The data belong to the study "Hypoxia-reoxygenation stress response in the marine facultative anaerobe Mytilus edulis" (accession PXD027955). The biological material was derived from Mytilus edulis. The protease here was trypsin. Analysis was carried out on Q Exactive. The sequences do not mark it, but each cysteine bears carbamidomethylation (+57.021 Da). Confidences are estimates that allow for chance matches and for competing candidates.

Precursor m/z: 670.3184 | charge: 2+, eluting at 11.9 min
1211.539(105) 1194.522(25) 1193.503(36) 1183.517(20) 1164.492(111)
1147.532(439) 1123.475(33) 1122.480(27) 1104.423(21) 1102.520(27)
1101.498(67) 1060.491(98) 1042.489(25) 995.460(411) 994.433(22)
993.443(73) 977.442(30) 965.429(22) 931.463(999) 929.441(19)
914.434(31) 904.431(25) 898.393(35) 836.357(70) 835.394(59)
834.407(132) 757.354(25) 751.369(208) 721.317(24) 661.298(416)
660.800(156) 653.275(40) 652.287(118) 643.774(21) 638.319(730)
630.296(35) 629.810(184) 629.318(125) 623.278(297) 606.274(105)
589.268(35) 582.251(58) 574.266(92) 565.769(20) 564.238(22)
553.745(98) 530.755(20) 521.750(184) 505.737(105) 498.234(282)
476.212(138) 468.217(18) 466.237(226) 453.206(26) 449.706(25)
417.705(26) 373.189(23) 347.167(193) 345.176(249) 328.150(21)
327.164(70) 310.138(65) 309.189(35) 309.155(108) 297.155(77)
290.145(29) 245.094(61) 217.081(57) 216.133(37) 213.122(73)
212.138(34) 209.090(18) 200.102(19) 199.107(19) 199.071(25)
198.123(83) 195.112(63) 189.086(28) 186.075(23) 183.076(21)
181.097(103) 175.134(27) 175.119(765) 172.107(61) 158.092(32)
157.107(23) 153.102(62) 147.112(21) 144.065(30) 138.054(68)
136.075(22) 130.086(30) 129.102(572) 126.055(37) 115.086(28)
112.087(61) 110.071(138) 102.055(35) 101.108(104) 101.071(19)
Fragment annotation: 101.108: a1 | 102.055: imm E | 112.087: imm R-NH3 | 157.107: y1-H2O | 158.092: y1-NH3 | 175.119: y1 | 198.123: b2-H2O | 199.107: b2-NH3 | 216.133: b2 | 290.145: y2 | 327.164: b3-H2O | 328.150: b3-NH3 | 345.176: b3 | 347.167: y3 | 373.189: internal PM[+15.9949]K | 449.706: y7++ | 466.237: y8-CH4SO++ | 476.212: y4 | 498.234: y8++ | 553.745: y9-H2O++ | 574.266: b10-H2O++ | 589.268: b5 | 606.274: y10++ | 623.278: y5 | 638.319: precursor-CH4SO++ | 751.369: y6 | 834.407: y7-CH4SO | 898.393: y7 | 931.463: y8-CH4SO | 977.442: y8-H2O | 995.460: y8 | 1147.532: y10-CH4SO | 1193.503: y10-H2O | 1194.522: y10-NH3 | 1211.539: y10
Putative peptide: KSEPM[+15.9949]KFEGDR
How sure: confident
PTMs: oxidation on M5 | Precursor mass error: -1.2 ppm | Intensity explained: 59% | From protein: Protein disulfide-isomerase (MEDL_18638, A0A8S3RB33) | Position in protein: 584-594 | Species: Mytilus edulis | Order taken from the database: none